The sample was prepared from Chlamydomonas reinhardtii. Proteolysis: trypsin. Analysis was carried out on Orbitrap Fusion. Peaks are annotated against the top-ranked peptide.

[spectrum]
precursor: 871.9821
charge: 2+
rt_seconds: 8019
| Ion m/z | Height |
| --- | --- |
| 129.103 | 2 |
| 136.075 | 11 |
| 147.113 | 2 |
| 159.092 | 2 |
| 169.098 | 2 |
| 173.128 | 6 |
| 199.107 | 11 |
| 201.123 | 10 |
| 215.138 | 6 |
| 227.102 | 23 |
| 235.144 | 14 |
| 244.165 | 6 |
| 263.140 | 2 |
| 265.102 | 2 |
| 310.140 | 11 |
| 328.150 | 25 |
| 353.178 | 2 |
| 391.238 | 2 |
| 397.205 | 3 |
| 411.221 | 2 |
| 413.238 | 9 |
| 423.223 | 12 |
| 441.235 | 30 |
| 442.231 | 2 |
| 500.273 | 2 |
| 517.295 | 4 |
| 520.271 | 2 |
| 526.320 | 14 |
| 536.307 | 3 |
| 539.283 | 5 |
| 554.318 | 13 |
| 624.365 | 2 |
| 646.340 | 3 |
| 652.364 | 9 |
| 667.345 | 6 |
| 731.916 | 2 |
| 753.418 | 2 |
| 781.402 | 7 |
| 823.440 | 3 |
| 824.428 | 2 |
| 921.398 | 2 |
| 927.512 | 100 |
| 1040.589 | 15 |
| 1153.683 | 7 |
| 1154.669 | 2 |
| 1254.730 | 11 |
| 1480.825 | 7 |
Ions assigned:
  147.113 y1
  517.295 y4
  646.340 y5
  927.512 y8
  1040.589 y9
  1153.683 y10
  1254.730 y11
  1480.825 y13
  263.140 b2
  129.103 y1-H2O
  500.273 y4-NH3
  731.916 y13-H2O²⁺
  235.144 a2
  169.098 PA internal
  199.107 PE-CO internal
  215.138 TL internal
  227.102 PE internal
  310.140 PET-H2O internal
  328.150 PET internal
  411.221 PALE internal
  441.235 PETL internal
  442.231 ALEQ internal
  539.283 PALEQ internal
  554.318 PETLI internal
  652.364 PALEQL internal
  136.075 Imm-Y
Best match: YVPETLIPALEQLEK (prob. 99%)
Modified residues: none
Precursor error: -0.3 ppm
Share of listed intensity explained: 76%
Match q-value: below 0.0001